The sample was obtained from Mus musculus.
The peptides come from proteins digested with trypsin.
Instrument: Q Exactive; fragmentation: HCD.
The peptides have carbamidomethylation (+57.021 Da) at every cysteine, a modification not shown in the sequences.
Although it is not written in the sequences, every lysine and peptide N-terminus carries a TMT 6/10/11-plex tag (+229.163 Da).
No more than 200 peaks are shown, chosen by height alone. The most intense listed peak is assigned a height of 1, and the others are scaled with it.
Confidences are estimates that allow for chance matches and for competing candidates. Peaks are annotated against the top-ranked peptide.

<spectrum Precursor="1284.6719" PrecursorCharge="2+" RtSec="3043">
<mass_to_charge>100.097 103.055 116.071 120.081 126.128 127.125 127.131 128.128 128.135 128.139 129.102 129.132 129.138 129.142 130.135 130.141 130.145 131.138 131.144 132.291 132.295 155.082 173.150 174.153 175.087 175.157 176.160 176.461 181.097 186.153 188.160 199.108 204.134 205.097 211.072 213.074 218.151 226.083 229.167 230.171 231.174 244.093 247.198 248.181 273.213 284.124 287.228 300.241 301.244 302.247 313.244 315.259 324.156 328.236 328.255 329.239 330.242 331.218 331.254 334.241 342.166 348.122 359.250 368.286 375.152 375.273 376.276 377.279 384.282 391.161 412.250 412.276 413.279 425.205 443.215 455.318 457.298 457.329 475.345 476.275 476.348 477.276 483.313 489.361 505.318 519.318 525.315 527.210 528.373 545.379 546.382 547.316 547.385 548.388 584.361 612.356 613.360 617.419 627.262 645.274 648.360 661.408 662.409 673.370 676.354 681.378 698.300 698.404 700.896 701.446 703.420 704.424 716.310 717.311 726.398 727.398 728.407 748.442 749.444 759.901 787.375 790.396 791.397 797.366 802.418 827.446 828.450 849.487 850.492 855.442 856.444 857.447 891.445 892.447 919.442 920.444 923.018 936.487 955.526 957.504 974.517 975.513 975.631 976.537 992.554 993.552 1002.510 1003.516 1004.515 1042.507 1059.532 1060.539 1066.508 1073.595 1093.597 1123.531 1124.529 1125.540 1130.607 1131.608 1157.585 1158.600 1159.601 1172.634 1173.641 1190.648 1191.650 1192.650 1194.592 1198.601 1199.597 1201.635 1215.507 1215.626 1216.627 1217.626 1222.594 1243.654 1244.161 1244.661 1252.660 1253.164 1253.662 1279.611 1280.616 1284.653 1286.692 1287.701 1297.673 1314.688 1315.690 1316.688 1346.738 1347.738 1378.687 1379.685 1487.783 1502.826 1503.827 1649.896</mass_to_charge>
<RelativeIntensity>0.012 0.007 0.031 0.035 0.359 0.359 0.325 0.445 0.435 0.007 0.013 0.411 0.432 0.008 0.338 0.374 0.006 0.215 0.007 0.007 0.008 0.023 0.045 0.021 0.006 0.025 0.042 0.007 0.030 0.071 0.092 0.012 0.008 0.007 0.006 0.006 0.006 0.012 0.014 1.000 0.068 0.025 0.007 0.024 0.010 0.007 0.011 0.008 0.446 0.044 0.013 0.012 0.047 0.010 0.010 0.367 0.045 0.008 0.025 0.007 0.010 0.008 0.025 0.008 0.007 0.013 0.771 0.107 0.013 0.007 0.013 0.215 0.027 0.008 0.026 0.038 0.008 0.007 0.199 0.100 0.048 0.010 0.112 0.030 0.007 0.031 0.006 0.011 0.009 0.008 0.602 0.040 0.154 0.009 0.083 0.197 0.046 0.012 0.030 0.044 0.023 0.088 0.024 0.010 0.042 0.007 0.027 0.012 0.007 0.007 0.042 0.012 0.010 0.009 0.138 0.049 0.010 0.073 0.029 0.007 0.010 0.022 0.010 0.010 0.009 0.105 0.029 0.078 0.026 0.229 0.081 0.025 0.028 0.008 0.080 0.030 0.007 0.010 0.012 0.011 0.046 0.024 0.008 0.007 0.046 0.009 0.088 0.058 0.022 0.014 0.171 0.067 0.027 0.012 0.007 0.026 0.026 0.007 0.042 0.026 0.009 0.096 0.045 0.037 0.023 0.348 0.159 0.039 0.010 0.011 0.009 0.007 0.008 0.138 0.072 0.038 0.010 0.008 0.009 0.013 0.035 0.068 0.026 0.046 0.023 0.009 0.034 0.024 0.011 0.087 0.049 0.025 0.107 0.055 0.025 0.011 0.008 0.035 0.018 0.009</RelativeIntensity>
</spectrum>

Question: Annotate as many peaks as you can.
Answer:
376.276: y1+
475.345: y2+
546.382: y3+
661.408: y4+
748.442: y5+
849.487: y6+
992.554: y7+
1093.597: y8+
1190.648: y9+
1346.738: y11+
1502.826: y13+
1649.896: y14+
329.239: b1+
476.275: b2+
547.316: b3+
676.354: b4+
790.396: b5+
919.442: b6+
1066.508: b7+
1123.531: b8+
1222.594: b9+
1279.611: b10+
1378.687: b11+
359.250: y1-NH3+
528.373: y3-H2O+
1172.634: y9-H2O+
1002.510: y17-H2O++
412.276: b2-CH4SO+
483.313: b3-CH4SO+
612.356: b4-CH4SO+
726.398: b5-CH4SO+
855.442: b6-CH4SO+
1059.532: b8-CH4SO+
1158.600: b9-CH4SO+
1215.626: b10-CH4SO+
1314.688: b11-CH4SO+
301.244: a1+
519.318: a3+
648.360: a4+
891.445: a6+
181.097: PT-H2O internal
199.108: PT internal
205.097: FG internal
226.083: EN-H2O internal
244.093: EN internal
324.156: PTE(me)-H2O internal
342.166: PTE(me) internal
348.122: M(ox)AE internal
375.152: TSDA internal
391.161: NEF internal
443.215: PTE(me)T internal
645.274: PTE(me)TSD internal
120.081: imm. F
230.171: tag ion
126.128: reporter
127.125: reporter
127.131: reporter
128.128: reporter
128.135: reporter
128.139: reporter
129.132: reporter
129.138: reporter
129.142: reporter
130.135: reporter
130.141: reporter
130.145: reporter
131.138: reporter
131.144: reporter
231.174: tag ion iso1
302.247: a1+ iso1
330.242: b1+ iso1
377.279: y1+ iso1
413.279: b2-CH4SO+ iso1
476.348: y2+ iso1
477.276: b2+ iso1
547.385: y3+ iso1
548.388: y3+ iso2
613.360: b4-CH4SO+ iso1
662.409: y4+ iso1
727.398: b5-CH4SO+ iso1
728.407: b5-CH4SO+ iso2
749.444: y5+ iso1
791.397: b5+ iso1
850.492: y6+ iso1
856.444: b6-CH4SO+ iso1
857.447: b6-CH4SO+ iso2
892.447: a6+ iso1
920.444: b6+ iso1
993.552: y7+ iso1
1060.539: b8-CH4SO+ iso1
1124.529: b8+ iso1
1125.540: b8+ iso2
1159.601: b9-CH4SO+ iso1
1173.641: y9-H2O+ iso1
1191.650: y9+ iso1
1192.650: y9+ iso2
1216.627: b10-CH4SO+ iso1
1217.626: b10-CH4SO+ iso2
1280.616: b10+ iso1
1315.690: b11-CH4SO+ iso1
1316.688: b11-CH4SO+ iso2
1347.738: y11+ iso1
1379.685: b11+ iso1
1503.827: y13+ iso1

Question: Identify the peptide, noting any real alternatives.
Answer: VM(ox)AENEFGVGVPTE(me)TSDAVK
Conf.: probable

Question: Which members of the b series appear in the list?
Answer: b1, b2, b3, b4, b5, b6, b7, b8, b9, b10 and b11.